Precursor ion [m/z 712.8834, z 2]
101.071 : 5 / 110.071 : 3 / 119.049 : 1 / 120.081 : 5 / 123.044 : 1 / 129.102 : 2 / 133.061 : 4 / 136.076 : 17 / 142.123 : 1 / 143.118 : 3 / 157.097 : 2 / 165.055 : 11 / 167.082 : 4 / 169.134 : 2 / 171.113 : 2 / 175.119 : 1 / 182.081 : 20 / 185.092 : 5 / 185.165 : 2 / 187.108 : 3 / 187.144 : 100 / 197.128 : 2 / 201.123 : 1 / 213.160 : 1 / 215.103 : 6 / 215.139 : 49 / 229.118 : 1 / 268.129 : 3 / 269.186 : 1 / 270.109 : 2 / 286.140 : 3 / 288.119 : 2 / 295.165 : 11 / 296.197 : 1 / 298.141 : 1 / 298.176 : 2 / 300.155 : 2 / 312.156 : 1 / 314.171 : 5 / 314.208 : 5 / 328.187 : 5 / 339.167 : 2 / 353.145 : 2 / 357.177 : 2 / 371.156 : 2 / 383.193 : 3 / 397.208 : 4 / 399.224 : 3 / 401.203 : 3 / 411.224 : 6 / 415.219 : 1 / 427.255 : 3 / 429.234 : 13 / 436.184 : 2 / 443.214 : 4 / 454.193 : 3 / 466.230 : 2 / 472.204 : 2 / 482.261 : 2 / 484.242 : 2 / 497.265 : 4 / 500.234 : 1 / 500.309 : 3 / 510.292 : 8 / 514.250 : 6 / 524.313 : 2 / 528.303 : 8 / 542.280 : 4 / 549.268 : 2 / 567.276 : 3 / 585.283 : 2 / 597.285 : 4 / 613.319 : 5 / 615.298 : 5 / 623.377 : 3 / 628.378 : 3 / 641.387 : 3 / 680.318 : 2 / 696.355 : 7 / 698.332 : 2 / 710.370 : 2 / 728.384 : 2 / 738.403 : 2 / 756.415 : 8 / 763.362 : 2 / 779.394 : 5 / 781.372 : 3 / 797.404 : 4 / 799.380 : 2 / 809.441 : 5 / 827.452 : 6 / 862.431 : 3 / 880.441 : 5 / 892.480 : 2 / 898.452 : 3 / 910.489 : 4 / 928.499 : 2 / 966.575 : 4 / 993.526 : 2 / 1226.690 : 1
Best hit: TIVDVLDATTTLY (secure, 99%)
Calculated mass: 1423.7446 Da | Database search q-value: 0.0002 | Peptide ends: one end was not made by the enzyme
Interpreted peaks:
| m/z | ion |
|---|---|
| 136.08 | Imm-Y |
| 182.08 | y1 |
| 185.17 | IV-CO internal |
| 187.11 | VD-CO internal |
| 187.14 | a2 |
| 197.13 | b2-H2O |
| 201.12 | LD-CO internal |
| 213.16 | IV internal |
| 215.10 | VD internal |
| 215.14 | b2 |
| 229.12 | LD internal |
| 270.11 | DAT-H2O internal |
| 288.12 | DAT internal |
| 295.17 | y2 |
| 296.20 | b3-H2O |
| 300.16 | LDA internal |
| 314.17 | VDV internal |
| 314.21 | b3 |
| 328.19 | IVD internal |
| 399.22 | VLDA internal |
| 401.20 | LDAT internal |
| 411.22 | b4-H2O |
| 427.26 | IVDV internal |
| 429.23 | b4 |
| 443.21 | DVLD internal |
| 497.27 | y4 |
| 500.31 | a5 |
| 510.29 | b5-H2O |
| 528.30 | b5 |
| 623.38 | b6-H2O |
| 641.39 | b6 |
| 738.40 | b7-H2O |
| 756.42 | b7 |
| 809.44 | b8-H2O |
| 827.45 | b8 |
| 910.49 | b9-H2O |
| 928.50 | b9 |

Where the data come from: Protein digestion was performed with trypsin. Dissociation method: HCD.